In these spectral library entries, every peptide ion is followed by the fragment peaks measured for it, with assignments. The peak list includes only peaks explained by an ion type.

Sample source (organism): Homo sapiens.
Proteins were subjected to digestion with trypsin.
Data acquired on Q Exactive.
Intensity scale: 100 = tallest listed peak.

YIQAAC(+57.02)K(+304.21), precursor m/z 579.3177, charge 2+
{271.139, 9%} "int(QAA)"
{277.156, 16%} "b2"
{405.213, 23%} "b3"
{451.319, 100%} "y1"
{476.250, 8%} "b4"
{547.286, 7%} "b5"
{611.351, 64%} "y2"
{682.387, 58%} "y3"
{753.424, 43%} "y4"
Reliability: 99%

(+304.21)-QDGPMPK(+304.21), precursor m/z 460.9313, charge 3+
{305.214, 5%} "cleaved tag"
{433.272, 5%} "b1"
{451.319, 21%} "y1"
{548.301, 8%} "b2"
{548.371, 70%} "y2"
{605.320, 100%} "b3"
{679.412, 3%} "y3"
{702.371, 2%} "b4"
{805.417, 4%} "a5"
{833.412, 11%} "b5"
Reliability: 99%